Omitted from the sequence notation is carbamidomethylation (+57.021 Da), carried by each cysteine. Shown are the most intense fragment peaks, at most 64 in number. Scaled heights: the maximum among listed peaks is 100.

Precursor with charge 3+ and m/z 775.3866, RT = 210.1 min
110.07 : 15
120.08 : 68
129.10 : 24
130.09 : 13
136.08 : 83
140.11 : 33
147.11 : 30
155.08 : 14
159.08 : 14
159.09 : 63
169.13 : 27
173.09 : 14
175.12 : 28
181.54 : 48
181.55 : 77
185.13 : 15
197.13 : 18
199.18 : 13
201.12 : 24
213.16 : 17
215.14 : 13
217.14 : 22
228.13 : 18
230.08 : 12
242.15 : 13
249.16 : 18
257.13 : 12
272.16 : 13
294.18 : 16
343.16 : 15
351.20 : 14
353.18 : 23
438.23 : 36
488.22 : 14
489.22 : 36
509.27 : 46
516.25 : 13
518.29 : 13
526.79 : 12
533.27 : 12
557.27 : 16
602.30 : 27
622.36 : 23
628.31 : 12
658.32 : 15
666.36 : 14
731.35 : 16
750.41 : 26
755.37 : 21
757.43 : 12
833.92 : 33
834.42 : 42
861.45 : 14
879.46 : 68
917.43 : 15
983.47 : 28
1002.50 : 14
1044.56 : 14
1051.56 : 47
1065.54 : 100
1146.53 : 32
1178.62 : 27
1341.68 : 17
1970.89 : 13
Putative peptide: LMDQVAPPMYIWEQLASGFK
Probability correct: 0.99
Close rivals: nothing close
Mods: none | Chemical formula: C108H162N24O29S2 | Error: -0.1 ppm | Source protein: Isoform 3 of CLIP-associating protein 2 (CLASP2, O75122-3) | Precursor neutral mass: 2323.138 Da | Order taken from the database: L1-Q4, V5-A6, P8-M9
Ions assigned: 147.11 -> y1+, 294.18 -> y2+, 351.20 -> y3+, 438.23 -> y4+, 509.27 -> y5+, 622.36 -> y6+, 750.41 -> y7+, 879.46 -> y8+, 1065.54 -> y9+, 533.27 -> y9++, 1178.62 -> y10+, 1341.68 -> y11+, 833.92 -> y14++, 488.22 -> b4+, 658.32 -> b6+, 755.37 -> b7+, 983.47 -> b9+, 1146.53 -> b10+, 129.10 -> y1-H2O+, 130.09 -> y1-NH3+, 861.45 -> y8-H2O+, 834.42 -> b8-H2O+, 217.14 -> a2+, 159.08 -> int. AS, 185.13 -> int. LA, 228.13 -> int. QV, 242.15 -> int. QL, 272.16 -> int. LAS, 343.16 -> int. DQV, 489.22 -> int. PPMY, 557.27 -> int. IWEQ, 602.30 -> int. PPMYI, 120.08 -> imm F, 136.08 -> imm Y, 159.09 -> imm W

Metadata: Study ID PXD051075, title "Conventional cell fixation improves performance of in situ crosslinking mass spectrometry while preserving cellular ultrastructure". The study covers Escherichia coli and Homo sapiens. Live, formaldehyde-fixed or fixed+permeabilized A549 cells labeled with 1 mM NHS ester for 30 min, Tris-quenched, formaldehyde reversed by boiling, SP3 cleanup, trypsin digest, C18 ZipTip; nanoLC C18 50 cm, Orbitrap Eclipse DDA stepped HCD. Proteins were proteolysed with trypsin. How were the spectra acquired? On Orbitrap Eclipse, using HCD.